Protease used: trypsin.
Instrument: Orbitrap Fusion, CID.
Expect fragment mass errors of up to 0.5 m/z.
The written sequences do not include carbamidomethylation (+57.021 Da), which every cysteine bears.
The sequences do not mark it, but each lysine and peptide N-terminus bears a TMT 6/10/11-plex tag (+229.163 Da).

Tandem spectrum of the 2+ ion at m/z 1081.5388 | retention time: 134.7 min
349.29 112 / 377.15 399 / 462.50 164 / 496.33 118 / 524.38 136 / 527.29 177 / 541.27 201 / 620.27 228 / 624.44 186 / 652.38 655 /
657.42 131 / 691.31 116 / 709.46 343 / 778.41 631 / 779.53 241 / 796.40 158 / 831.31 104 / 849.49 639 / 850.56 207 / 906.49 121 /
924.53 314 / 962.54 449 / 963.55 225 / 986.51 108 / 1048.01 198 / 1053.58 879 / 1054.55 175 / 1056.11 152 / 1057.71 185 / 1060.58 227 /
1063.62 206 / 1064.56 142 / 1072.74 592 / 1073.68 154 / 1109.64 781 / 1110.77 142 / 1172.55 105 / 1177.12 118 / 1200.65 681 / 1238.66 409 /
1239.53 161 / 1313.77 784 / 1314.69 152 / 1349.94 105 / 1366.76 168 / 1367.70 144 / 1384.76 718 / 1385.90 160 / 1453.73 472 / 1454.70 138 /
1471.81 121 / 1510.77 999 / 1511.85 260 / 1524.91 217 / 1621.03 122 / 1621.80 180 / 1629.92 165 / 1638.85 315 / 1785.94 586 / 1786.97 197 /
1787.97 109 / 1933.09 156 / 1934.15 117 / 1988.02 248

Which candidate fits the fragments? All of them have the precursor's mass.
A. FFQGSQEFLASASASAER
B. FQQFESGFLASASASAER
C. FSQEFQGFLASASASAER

A fits best.

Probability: 99%
Peak identities: 620.27 = y6 | 691.31 = y7 | 778.41 = y8 | 849.49 = y9 | 962.54 = y10 | 1109.64 = y11 | 1238.66 = y12 | 1453.73 = y14 | 1510.77 = y15 | 1638.85 = y16 | 1785.94 = y17 | 377.15 = b1 | 524.38 = b2 | 652.38 = b3 | 709.46 = b4 | 796.40 = b5 | 924.53 = b6 | 1053.58 = b7 | 1200.65 = b8 | 1313.77 = b9 | 1384.76 = b10 | 1471.81 = b11 | 1629.92 = b13 | 1787.97 = b15 | 1988.02 = b17 | 1621.80 = y16-NH3 | 906.49 = b6-H2O | 1524.91 = b12-H2O | 349.29 = a1 | 496.33 = a2 | 624.44 = a3 | 1172.55 = a8 | 1366.76 = y13 or b10-H2O | 1072.74 = parent-H2O++ | 850.56 = y9 13C | 963.55 = y10 13C | 1054.55 = b7 13C | 1110.77 = y11 13C | 1239.53 = y12 13C | 1314.69 = b9 13C | 1385.90 = b10 13C | 1454.70 = y14 13C | 1511.85 = y15 13C | 1786.97 = y17 13C